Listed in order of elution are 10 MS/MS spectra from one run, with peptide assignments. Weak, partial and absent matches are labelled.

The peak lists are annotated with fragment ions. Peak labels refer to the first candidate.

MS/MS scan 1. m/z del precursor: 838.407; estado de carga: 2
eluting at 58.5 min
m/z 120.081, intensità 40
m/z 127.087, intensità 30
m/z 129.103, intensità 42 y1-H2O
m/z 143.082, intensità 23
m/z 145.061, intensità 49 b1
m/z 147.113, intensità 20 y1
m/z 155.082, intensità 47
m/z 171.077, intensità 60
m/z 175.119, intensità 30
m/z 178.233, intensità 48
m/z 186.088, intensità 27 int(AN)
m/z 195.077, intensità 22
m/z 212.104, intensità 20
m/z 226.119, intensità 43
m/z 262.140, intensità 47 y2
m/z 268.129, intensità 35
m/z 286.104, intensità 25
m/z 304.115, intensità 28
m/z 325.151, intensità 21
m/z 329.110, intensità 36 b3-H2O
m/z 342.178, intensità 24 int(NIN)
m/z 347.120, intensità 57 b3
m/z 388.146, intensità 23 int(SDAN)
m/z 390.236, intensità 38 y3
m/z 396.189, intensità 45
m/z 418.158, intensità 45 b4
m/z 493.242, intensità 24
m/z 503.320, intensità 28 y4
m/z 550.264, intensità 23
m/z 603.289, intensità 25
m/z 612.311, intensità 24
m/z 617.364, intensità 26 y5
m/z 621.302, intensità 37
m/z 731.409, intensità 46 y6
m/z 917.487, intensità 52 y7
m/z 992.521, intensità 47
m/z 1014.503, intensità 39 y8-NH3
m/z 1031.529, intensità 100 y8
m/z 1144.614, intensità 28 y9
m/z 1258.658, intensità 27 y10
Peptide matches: {"(+43.01)-TSDANINWNNLKDK": 0.90}
Protein: Serotransferrin (TF, Q29443)
Species: Bos taurus
Measured neutral mass: 1674.799 Da

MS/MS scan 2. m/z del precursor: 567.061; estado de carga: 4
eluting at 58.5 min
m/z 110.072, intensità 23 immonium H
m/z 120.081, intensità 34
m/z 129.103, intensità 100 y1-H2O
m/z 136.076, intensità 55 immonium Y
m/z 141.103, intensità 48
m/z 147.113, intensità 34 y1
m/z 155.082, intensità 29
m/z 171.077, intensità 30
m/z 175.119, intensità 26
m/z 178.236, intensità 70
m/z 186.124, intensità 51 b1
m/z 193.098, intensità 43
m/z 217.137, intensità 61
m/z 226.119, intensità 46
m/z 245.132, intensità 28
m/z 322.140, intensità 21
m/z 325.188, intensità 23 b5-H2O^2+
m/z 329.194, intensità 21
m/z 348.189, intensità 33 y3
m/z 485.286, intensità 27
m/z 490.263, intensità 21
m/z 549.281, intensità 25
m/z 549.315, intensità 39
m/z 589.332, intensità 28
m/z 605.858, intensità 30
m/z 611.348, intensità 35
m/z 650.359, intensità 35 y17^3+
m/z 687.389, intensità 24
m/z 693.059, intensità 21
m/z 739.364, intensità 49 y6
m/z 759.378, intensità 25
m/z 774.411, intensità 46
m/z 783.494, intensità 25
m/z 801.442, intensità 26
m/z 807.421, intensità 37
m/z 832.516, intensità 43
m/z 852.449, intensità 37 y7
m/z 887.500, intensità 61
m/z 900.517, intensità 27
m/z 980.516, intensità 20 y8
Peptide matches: {"(+57.02)-KMPPRVPTAIHQLYLDSNK": 0.30, "KMPPRVPTAIH(+57.02)QLYLDSNK": 0.05, "K(+57.02)MPPRVPTAIHQLYLDSNK": 0.05}
Measured neutral mass: 2264.215 Da

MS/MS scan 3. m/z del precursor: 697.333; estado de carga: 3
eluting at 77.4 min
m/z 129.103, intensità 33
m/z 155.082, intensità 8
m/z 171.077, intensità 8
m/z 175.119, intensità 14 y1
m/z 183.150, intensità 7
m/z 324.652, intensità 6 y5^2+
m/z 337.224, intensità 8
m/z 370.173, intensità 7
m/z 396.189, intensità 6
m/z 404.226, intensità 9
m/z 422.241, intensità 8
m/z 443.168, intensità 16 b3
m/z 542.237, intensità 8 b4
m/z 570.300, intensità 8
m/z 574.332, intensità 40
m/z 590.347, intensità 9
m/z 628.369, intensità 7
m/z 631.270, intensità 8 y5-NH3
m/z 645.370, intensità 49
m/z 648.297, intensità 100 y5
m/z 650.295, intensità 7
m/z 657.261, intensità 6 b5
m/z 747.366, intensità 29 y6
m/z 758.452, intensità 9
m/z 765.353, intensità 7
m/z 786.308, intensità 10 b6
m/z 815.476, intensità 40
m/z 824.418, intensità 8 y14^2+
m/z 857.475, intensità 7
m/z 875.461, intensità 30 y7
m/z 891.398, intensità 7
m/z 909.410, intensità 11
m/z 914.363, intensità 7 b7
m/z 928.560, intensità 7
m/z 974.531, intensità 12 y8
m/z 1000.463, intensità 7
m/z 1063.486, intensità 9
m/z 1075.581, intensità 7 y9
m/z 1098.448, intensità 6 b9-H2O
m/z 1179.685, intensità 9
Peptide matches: {"(+43.01)-DFHVDEQTTVKVPMMNR": 0.75}
Measured neutral mass: 2088.977 Da

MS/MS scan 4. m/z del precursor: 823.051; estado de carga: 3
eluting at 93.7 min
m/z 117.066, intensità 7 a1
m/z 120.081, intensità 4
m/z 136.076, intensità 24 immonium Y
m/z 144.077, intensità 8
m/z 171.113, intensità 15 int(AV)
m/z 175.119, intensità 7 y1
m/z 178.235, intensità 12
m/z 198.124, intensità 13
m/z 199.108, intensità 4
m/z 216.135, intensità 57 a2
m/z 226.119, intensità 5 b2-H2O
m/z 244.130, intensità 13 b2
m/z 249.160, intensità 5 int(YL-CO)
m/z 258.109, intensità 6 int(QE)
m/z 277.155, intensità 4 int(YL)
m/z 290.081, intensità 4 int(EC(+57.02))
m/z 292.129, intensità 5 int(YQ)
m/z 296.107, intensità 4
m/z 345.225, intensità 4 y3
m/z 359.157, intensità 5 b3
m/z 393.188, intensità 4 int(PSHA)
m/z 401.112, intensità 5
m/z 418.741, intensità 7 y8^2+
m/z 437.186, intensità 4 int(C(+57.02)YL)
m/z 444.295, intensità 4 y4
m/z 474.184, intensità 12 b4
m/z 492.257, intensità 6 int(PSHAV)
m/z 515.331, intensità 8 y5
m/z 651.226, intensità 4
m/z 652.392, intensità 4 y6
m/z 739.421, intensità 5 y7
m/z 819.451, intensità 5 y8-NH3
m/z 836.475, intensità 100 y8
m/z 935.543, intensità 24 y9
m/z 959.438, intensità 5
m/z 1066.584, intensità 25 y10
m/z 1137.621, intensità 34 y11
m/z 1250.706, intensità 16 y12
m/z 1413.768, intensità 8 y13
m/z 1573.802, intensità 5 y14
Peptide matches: {"(+57.02)-SVDDYQEC(+57.02)YLAMVPSHAVVAR": 0.75}
Measured neutral mass: 2466.131 Da

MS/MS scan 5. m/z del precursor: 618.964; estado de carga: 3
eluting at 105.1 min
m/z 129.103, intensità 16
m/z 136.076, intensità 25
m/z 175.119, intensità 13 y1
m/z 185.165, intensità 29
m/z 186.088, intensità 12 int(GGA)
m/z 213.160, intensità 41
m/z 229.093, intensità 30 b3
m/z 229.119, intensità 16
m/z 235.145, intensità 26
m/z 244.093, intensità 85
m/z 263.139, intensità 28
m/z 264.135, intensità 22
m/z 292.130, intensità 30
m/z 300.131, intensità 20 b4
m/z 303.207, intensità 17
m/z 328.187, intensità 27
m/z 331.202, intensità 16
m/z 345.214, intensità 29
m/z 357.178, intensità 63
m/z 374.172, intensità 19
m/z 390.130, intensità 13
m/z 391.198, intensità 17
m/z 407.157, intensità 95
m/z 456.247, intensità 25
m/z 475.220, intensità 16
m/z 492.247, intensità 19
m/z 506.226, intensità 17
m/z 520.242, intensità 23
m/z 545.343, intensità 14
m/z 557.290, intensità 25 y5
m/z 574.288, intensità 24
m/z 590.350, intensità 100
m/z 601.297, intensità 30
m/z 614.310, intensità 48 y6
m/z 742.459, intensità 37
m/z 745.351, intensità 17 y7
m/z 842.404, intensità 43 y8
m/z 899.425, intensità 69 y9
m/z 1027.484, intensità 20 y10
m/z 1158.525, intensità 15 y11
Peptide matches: {"(+43.01)-AGGAQLGVMQGPMGPMGPR": 0.65}
Measured neutral mass: 1853.870 Da

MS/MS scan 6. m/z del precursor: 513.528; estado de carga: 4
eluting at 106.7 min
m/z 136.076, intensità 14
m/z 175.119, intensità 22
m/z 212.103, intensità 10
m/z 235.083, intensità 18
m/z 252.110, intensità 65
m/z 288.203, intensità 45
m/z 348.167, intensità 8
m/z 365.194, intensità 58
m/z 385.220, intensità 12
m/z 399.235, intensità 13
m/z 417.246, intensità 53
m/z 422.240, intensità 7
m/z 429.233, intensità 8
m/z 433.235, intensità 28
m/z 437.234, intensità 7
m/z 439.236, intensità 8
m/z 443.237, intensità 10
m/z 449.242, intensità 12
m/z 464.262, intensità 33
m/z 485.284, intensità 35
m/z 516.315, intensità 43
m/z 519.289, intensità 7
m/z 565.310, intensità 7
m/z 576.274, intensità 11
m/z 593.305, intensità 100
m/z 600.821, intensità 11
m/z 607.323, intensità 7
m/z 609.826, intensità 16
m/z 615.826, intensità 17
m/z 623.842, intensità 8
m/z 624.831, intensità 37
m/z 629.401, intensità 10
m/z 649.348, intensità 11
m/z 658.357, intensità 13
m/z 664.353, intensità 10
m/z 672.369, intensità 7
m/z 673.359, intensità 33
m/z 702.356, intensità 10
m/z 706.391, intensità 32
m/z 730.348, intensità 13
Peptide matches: no reliable match
Measured neutral mass: 2050.083 Da

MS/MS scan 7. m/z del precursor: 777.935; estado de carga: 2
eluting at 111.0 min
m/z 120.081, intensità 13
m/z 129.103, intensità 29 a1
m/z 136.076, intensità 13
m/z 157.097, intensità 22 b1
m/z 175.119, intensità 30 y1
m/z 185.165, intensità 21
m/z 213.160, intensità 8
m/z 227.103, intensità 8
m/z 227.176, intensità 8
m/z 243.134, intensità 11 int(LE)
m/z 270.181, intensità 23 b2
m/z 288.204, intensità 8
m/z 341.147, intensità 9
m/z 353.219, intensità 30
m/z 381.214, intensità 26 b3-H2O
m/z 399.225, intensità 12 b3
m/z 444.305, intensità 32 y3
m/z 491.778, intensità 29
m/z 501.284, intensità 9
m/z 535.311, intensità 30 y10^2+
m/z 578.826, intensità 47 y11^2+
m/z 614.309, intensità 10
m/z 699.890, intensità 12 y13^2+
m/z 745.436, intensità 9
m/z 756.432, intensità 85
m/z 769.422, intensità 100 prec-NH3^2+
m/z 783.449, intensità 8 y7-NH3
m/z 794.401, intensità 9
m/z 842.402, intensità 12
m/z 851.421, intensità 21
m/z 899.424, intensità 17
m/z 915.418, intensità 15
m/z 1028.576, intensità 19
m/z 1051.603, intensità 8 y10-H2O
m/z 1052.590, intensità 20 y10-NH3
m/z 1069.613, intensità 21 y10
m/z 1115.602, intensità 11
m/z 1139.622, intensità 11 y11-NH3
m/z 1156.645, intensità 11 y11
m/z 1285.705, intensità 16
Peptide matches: {"(+43.01)-LLESPATALGDIRR": 0.40}
Measured neutral mass: 1553.855 Da

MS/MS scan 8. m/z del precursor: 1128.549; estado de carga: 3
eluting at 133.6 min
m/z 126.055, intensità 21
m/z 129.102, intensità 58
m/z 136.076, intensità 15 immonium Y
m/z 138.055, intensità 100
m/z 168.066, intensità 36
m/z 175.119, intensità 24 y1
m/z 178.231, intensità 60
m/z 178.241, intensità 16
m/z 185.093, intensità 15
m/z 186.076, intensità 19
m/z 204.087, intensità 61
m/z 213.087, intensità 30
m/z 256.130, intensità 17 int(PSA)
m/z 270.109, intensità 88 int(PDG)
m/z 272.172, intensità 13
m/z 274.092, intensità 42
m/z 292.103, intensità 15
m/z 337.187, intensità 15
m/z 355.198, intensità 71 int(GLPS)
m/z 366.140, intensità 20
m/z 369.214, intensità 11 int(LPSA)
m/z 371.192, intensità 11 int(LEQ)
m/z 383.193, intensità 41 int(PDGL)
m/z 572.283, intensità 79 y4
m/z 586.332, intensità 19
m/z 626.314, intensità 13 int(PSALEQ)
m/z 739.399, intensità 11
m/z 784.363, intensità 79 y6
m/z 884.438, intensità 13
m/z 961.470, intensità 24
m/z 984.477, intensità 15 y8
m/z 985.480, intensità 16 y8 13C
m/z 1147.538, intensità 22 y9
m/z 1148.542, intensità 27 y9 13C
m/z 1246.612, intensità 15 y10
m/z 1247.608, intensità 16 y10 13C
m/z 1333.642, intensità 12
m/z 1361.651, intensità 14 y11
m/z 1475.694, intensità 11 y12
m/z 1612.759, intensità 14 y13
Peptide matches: {"KVPDGLPSALEQLYMEHNN(+0.98)VYTVPDSYFR": 0.85}
Protein: Fibromodulin (FMOD, Q06828)
Species: Homo sapiens
Measured neutral mass: 3382.625 Da

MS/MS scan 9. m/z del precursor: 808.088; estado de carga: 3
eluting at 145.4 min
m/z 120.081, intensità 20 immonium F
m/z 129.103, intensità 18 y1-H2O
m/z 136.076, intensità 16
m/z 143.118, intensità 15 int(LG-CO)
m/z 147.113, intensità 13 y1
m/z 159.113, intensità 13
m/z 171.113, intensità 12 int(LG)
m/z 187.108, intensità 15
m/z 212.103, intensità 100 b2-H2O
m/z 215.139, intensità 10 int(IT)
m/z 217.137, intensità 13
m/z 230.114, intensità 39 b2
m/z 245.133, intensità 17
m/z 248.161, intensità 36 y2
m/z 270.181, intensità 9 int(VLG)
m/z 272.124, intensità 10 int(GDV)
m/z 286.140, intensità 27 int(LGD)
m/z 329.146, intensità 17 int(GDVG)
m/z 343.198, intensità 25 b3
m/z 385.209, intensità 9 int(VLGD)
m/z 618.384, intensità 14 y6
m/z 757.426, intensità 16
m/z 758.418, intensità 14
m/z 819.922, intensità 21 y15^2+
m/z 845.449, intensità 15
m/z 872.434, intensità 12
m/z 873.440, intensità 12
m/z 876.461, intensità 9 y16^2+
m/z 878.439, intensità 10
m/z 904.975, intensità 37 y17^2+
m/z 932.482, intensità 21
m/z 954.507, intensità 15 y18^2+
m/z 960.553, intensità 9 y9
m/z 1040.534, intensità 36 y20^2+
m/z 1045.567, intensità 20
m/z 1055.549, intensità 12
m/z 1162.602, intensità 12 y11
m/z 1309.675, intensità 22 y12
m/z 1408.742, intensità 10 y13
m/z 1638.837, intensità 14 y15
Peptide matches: {"(+43.01)-SVLGDVGITEVFSDRADLSGITK": 0.90}
Protein: Alpha-1-antiproteinase (SERPINA1, P34955)
Species: Bos taurus
Measured neutral mass: 2421.242 Da

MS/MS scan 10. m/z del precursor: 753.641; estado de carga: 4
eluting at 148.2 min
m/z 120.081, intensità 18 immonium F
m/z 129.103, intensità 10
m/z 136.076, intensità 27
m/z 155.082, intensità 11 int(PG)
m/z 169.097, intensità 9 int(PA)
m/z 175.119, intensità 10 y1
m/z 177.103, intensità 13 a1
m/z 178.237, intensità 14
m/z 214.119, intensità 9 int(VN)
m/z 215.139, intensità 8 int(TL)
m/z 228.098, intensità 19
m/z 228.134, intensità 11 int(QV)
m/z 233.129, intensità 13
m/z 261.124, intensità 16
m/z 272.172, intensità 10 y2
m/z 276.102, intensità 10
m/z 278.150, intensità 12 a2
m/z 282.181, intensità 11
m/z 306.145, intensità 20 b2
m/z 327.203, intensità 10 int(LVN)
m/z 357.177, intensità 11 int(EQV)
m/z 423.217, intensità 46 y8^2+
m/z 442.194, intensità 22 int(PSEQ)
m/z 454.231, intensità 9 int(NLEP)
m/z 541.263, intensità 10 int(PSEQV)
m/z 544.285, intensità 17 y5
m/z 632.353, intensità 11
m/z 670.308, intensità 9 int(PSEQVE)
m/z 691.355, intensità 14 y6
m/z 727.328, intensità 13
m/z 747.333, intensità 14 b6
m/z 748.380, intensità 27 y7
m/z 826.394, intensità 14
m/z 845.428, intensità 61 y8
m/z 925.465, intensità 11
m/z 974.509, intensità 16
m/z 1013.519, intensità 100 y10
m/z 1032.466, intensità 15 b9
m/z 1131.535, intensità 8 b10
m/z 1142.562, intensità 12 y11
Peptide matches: {"(+57.02)-FTPSEQVEGVVVTLVNLEPAPGFSANPR": 0.40}
Measured neutral mass: 3010.535 Da

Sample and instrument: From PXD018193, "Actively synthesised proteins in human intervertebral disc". The sample originates from Homo sapiens. Sample details: material: nucleus pulposus; clinical group: adolescent idiopathic scoliosis (young, non-degenerated); treatment: ex vivo explant culture with heavy arginine and lysine in hypoxia (1% oxygen); time: 7 days; medium: arginine- and lysine-free alpha-MEM with 10% dialysed FBS, Arg6 and Lys4. The sample was digested using trypsin. Precursors were fragmented using HCD; instrument: Orbitrap Fusion Lumos.